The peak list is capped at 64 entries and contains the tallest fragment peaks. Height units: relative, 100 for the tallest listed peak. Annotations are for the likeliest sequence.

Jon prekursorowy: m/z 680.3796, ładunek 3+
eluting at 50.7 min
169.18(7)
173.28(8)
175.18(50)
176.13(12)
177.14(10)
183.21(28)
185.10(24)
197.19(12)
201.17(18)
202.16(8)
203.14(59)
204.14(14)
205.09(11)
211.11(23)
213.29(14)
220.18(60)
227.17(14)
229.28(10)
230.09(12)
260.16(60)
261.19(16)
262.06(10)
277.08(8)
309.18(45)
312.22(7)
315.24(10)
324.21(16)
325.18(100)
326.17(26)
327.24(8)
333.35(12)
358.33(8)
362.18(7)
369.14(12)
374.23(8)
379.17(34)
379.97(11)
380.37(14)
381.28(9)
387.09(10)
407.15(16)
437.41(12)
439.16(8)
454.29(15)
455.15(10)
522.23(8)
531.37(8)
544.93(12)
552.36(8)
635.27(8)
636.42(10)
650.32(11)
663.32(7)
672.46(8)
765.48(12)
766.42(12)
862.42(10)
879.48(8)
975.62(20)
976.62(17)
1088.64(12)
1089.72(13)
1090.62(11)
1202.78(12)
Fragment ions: y2 +SN 220.18 | y3 +L 333.35 | b2 +AM 203.14 | b3 +G 260.16 | b4 +F 407.15 | b6++ +PL 309.18 | b12++ 635.27 | y3-H2O 315.24 | b2-H2O 185.10 | a2 175.18 | a4 379.17
Peptide: AMGFPLDKPVDPLLLVLSN [90%]
Chemical formula: C95H155N21O26S
Calculated mass: 2038.1173 Da
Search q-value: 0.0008
Observed mass: 2038.117 Da
Cleavage: one end was not made by the enzyme
Stretches of unproven order: A1-M2, P5-L6, D7-P12, L13-V16, S18-N19

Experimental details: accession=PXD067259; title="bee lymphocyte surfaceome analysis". The sample comes from Apis mellifera. Sample conditions: material: hemocytes; extract: cell-surface tryptic shaving peptides. Protease: trypsin. Instrument: Orbitrap Exploris 240, HCD. Fragment m/z values are accurate only to about 0.5.